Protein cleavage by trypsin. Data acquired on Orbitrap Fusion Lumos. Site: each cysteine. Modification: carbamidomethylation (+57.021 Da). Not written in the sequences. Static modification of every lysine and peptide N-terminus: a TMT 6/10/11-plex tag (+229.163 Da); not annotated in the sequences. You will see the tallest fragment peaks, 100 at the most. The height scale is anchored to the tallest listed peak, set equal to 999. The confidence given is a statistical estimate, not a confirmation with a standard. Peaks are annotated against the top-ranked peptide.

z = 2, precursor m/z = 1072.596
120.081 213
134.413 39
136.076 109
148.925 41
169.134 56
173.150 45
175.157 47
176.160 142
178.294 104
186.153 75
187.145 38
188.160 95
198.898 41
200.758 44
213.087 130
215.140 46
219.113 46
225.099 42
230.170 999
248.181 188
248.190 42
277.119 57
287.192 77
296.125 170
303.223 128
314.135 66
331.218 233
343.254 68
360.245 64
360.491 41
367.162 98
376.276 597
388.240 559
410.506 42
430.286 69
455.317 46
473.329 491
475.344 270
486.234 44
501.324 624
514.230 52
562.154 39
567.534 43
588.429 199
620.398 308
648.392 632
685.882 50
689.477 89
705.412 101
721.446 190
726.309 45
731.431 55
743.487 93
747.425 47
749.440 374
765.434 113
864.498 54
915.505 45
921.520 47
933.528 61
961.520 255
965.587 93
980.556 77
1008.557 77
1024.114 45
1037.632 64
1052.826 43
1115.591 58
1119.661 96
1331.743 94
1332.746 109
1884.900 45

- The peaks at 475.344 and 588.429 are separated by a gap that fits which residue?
  A gap of 113.085 fits leucine or isoleucine (L/I), residue mass 113.084.

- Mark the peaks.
  376.28 y1 | 475.34 y2 | 588.43 y3 | 689.48 y4 | 965.59 y6 | 331.22 b1 | 388.24 b2 | 501.32 b3 | 648.39 b4 | 749.44 b5 | 961.52 b7 | 1119.66 y8-CH4SO | 1331.74 y10-CH4SO | 731.43 b5-H2O | 1115.59 b9-CH4SO | 303.22 a1 | 360.25 a2 | 473.33 a3 | 620.40 a4 | 721.45 a5 | 933.53 a7 | 187.15 int. TI-CO | 213.09 int. PD | 215.14 int. TI | 219.11 int. AF | 277.12 int. FE | 296.13 int. TPD-H2O | 314.14 int. TPD | 120.08 imm(F) | 230.17 whole tag | 1332.75 y10-CH4SO 13C

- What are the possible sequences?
  * TGLFTPDM(+15.99)AFETIVK 0.99

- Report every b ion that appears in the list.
  b1, b2, b3, b4, b5 and b7.

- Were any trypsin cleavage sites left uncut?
  No.

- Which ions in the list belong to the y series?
  y1, y2, y3, y4 and y6.

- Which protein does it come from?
  Dynamin-1 (Dnm1, P39053), residues 400 to 414.